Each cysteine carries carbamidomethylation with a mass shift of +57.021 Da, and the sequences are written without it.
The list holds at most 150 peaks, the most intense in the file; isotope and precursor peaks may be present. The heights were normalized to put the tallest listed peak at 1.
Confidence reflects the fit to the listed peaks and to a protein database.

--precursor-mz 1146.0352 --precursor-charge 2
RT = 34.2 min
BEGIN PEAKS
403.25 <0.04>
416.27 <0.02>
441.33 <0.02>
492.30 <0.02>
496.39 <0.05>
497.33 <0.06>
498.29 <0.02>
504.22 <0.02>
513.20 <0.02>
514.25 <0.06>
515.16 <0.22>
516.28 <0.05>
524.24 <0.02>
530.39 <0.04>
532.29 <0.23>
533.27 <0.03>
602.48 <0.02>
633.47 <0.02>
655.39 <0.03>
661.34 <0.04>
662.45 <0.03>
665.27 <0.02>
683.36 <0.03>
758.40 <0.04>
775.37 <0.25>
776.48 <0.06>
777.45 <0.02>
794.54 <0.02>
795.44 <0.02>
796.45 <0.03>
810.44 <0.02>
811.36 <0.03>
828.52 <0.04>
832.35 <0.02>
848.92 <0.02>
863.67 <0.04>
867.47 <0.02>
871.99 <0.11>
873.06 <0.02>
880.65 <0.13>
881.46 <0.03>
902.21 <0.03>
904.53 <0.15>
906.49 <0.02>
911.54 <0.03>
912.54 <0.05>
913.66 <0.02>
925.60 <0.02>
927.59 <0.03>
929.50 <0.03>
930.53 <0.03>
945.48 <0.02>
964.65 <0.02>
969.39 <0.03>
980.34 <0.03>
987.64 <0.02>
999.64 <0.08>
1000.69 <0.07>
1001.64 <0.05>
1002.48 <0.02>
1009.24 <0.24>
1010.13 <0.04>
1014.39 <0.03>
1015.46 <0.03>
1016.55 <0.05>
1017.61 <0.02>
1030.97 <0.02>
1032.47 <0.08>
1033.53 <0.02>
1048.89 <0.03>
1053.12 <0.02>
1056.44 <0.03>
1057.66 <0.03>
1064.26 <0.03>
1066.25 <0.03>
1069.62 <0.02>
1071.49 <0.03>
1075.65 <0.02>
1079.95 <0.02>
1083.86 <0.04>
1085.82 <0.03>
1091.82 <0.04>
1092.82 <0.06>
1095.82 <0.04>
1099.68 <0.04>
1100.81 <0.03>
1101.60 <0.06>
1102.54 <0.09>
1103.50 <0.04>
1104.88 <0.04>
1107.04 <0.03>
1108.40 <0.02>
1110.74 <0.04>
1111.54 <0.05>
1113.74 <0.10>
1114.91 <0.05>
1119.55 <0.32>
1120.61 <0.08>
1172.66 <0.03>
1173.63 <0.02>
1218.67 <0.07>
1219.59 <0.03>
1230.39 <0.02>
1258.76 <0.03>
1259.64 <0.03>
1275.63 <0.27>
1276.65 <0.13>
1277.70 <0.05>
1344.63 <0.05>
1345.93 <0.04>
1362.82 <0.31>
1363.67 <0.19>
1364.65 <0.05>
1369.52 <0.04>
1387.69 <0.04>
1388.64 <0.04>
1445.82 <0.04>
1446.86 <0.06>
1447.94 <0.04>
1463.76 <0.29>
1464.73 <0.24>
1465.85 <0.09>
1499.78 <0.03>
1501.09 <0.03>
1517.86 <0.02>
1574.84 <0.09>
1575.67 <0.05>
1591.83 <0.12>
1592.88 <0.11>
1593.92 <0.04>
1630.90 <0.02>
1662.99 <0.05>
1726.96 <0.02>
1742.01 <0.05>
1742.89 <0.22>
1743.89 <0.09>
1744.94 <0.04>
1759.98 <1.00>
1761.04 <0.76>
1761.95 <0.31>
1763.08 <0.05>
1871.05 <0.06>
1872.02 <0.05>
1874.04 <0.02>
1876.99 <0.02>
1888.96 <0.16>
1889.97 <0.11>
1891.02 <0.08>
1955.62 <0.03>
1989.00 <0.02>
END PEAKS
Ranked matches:
- CNKEPAQTSGVSQENMNLQR: very high, 99%
PTMs: only the fixed ones
Chemical formula: C90H151N31O35S2
Mass error: +5.6 ppm
Intensity explained: 67%
Backbone bonds with an ion: 16 of 19
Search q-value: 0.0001
Peak labels:
* 403.25 = b3
* 416.27 = y3
* 504.22 = a4
* 514.25 = b4-H2O
* 515.16 = b4-NH3
* 516.28 = b4-NH3 isotope
* 530.39 = y4
* 532.29 = b4
* 533.27 = b4 isotope
* 661.34 = y5
* 683.36 = b6-NH3
* 758.40 = y6-NH3
* 775.37 = y6
* 776.48 = y6 isotope
* 810.44 = b7-H2O
* 811.36 = b7-NH3
* 828.52 = b7
* 880.65 = y16++
* 904.53 = y7
* 911.54 = b8-H2O
* 912.54 = b8-NH3
* 913.66 = b8-NH3 isotope
* 929.50 = b8
* 1009.24 = y18++
* 1016.55 = b9
* 1017.61 = b9 isotope
* 1032.47 = y8
* 1033.53 = y8 isotope
* 1056.44 = b10-NH3
* 1101.60 = y9-H2O
* 1102.54 = y9-NH3
* 1103.50 = y9-NH3 isotope
* 1119.55 = y9
* 1120.61 = y9 isotope
* 1172.66 = b11
* 1218.67 = y10
* 1219.59 = y10 isotope
* 1259.64 = b12
* 1275.63 = y11
* 1276.65 = y11 isotope
* 1362.82 = y12
* 1363.67 = y12 isotope
* 1387.69 = b13
* 1388.64 = b13 isotope
* 1445.82 = y13-H2O
* 1463.76 = y13
* 1464.73 = y13 isotope
* 1499.78 = b14-NH3
* 1574.84 = y14-NH3
* 1575.67 = y14-NH3 isotope
* 1591.83 = y14
* 1592.88 = y14 isotope
* 1630.90 = b15
* 1742.89 = y16-NH3
* 1743.89 = y16-NH3 isotope
* 1759.98 = y16
* 1761.04 = y16 isotope
* 1888.96 = y17
* 1889.97 = y17 isotope
* 1989.00 = b18

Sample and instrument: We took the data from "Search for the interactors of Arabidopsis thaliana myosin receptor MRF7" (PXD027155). Source species: Arabidopsis thaliana. The sample: strain: Col-0; material: whole seedlings; genotype: overexpression of GFP-ΔMRF7 (lacking DUF593); treatment: GFP-Trap pull-down; time: 2 weeks; medium: half-strength MS agar; extract: GFP-Trap co-immunoprecipitate, in-gel trypsin digest. Digestion: trypsin. The measurements used LTQ Orbitrap Velos as the mass spectrometer and CID for fragmentation. Fragment tolerance: 0.5 m/z.